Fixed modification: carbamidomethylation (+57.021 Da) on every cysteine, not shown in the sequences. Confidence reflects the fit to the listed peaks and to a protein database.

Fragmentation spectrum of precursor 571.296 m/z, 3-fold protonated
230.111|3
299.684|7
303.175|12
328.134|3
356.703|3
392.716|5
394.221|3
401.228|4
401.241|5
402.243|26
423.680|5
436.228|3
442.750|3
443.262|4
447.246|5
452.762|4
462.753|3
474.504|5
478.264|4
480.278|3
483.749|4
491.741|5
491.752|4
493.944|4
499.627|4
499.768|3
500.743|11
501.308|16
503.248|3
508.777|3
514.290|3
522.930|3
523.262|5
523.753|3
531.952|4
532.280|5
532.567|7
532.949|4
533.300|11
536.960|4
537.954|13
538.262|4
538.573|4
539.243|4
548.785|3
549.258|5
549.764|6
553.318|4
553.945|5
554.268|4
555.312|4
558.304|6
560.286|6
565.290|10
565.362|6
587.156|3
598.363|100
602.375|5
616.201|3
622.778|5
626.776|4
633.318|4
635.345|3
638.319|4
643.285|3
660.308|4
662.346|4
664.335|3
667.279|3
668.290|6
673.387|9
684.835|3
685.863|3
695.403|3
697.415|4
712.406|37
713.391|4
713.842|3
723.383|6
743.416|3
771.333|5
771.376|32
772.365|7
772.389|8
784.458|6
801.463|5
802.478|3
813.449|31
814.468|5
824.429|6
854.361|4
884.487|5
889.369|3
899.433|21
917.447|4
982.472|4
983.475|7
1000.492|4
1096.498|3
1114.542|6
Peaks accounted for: 303.175: y2 +QR; 402.243: y3 +V; 501.308: y4 +V; 598.363: y5 +P; 299.684: y5^2+; 712.406: y6 +N; 356.703: y6^2+; 813.449: y7 +T; 555.312: y10^2+ +PAQ; 771.376: b7; 899.433: b8 +Q; 1000.492: b9 +T; 500.743: b9^2+; 462.753: y8-17^2+; 743.416: y14-98^2+; 673.387: b7-98; 801.463: b8-98; 401.228: b8-98^2+; 982.472: b9-18; 491.741: b9-18^2+; 1096.498: b10-18; 508.777: b10-98^2+; 549.258: b10-17^2+; 565.290: p-18^3+; 230.111: int QT; 643.285: int PPLS[Phospho]PA; 549.764: b10-17^2+ isotope
Possible peptides: {"KPPLS[Phospho]PAQTNPVVQR": 0.99}
Elemental formula: C72H123N22O24P
Matched intensity: 53%
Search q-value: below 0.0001
Protein match: MICAL-like protein 2 (MICALL2, Q8IY33)
Location: 149-163
Organism: Homo sapiens
Neutral mass: 1710.866 Da
Stretches of unproven order: K1-S5, P6-A7, Q14-R15

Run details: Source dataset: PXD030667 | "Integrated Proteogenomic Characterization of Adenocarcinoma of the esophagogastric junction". Source species: Homo sapiens. Proteins were digested with trypsin. The peptides were measured on autoflex.